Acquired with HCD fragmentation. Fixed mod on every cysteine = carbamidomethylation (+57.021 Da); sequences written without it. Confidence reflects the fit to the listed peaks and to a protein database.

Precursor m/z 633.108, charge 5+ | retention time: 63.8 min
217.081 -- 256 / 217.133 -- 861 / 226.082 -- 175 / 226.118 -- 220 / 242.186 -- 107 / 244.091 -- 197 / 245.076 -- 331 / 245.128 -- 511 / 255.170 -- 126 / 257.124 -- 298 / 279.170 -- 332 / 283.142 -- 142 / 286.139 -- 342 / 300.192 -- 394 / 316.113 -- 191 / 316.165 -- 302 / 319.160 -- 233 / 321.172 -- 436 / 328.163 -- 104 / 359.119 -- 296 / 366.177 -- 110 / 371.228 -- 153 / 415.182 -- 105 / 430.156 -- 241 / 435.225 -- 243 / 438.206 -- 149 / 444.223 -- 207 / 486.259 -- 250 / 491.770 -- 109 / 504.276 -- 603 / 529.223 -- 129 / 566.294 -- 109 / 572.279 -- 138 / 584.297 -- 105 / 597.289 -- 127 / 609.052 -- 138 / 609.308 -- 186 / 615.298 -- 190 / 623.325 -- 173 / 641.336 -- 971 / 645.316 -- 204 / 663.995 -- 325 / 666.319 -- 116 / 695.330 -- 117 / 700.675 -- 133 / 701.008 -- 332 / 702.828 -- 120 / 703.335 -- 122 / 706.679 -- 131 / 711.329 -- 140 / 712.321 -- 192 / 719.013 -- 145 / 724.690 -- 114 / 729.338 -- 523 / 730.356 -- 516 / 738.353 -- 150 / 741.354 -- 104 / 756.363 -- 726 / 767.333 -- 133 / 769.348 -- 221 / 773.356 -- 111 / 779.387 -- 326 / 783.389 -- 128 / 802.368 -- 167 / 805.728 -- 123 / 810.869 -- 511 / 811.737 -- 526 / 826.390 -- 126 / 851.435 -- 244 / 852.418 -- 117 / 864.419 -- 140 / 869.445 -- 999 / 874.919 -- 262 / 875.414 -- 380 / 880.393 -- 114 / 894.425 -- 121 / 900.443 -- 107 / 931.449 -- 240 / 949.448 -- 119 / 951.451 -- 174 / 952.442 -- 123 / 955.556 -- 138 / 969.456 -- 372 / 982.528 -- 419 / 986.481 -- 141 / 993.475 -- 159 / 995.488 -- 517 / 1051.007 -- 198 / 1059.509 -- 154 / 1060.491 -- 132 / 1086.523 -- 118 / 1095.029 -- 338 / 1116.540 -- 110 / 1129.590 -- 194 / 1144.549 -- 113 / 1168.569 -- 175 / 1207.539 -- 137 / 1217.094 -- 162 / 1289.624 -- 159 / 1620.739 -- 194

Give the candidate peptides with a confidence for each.
SLVADENPFAQGALKSEDCFILDHGKDGK
Reliability: 0.99

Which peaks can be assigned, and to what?
869.445,y8
641.336,y6
217.133,PF-28 internal
756.363,y7
504.276,y5
811.737,y22(3+)
729.338,b7
995.488,y18(2+)
730.356,y20(3+)
245.128,PF internal
810.869,y14(2+)
321.172,y6(2+)
982.528,y9
300.192,b3
875.414,y15(2+) isotope
286.139,VAD internal
1095.029,y20(2+)
245.076,DE internal
779.387,y21(3+)
663.995,y18(3+)
316.165,PFA internal
257.124,AQG internal
359.119,DEN internal
874.919,y15(2+)
217.081,SE internal
486.259,b5
851.435,y8-18
435.225,y8(2+)
430.156,ADEN internal
931.449,y16(2+)
319.160,y3
444.223,PFAQ internal
645.316,y11(2+)
1051.007,y19-17(2+)
244.091,EN internal
1129.590,y10
1620.739,y14
712.321,b7-17
316.113,ADE internal
615.298,b6
1168.569,y21(2+)
226.082,EN-18 internal
623.325,y6-18
802.368,y14-17(2+)
1217.094,y22(2+)
1289.624,y11
1059.509,y19(2+)
371.228,b4
738.353,y7-18
438.206,DHGK internal
986.481,y18-18(2+)
711.329,b7-18
572.279,PFAQGA internal
706.679,y19(3+)
597.289,b6-18
826.390,b8
703.335,y12(2+) isotope
702.828,y12(2+)
1086.523,y20-17(2+)
852.418,y8-17
366.177,LDH internal
491.770,y9(2+)
242.186,LK internal
415.182,VADE internal
328.163,AQGA internal

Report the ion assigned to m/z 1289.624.
The signal at m/z 1289.624 is annotated y11: the last 11 residues (CFILDHGKDGK), charge 1+.